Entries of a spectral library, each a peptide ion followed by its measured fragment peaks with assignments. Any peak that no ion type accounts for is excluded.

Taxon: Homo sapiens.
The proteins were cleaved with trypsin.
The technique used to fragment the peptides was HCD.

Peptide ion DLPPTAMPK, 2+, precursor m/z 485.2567
129.102 15 y1-H2O
130.086 6 y1-NH3
147.113 15 y1
183.149 29 internal LP-CO
201.123 76 a2
211.144 22 internal LP
226.155 5 y2-H2O
229.118 13 b2
244.166 19 y2
270.145 5 internal PTA
322.675 19 y6++
367.197 8 internal PPTA
371.202 100 y7++
401.185 6 internal PTAM
498.238 26 internal PPTAM
547.291 7 y5
644.343 45 y6
741.396 44 y7
How sure: 99%